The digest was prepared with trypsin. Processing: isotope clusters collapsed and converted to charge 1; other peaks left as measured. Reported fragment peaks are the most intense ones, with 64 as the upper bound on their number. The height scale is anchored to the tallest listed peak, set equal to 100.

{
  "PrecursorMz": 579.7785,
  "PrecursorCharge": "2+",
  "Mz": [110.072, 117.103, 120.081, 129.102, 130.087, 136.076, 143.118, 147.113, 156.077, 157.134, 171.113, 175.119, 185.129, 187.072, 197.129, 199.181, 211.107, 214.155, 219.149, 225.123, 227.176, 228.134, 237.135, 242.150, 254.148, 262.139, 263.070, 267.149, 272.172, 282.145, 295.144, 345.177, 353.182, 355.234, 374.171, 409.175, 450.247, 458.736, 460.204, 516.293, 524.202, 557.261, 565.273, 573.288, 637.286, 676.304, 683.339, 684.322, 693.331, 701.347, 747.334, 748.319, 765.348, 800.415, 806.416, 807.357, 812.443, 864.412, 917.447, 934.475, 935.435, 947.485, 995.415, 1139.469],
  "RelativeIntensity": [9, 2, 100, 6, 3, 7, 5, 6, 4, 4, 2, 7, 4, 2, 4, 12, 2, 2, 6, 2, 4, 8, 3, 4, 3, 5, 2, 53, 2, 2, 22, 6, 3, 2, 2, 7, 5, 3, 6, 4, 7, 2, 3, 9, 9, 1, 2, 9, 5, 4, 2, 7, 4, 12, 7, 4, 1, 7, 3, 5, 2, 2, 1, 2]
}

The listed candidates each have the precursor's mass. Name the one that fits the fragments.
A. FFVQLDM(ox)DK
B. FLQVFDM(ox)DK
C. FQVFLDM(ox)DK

Option A. How many b and y ions does each candidate match? 8 for A, 4 for B and 5 for C.

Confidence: confident, 99%
Identified fragments: 120.081: immonium F | 267.149: a2 | 295.144: b2 | 800.415: y7-CH4SO | 573.288: y5-CH4SO | 637.286: y5 | 228.134: internal VQ | 409.175: y3 | 748.319: y6-NH3 | 864.412: y7 | 524.202: y4 | 129.102: y1-H2O | 345.177: y3-CH4SO | 460.204: y4-CH4SO | 147.113: y1 | 262.139: y2 | 765.348: y6 | 242.150: internal QL | 701.347: y6-CH4SO | 130.087: y1-NH3 | 263.070: internal DM(ox) | 214.155: internal QL-CO | 947.485: y8-CH4SO | 747.334: y6-H2O | 374.171: y6-H2O++ | 995.415: b8-NH3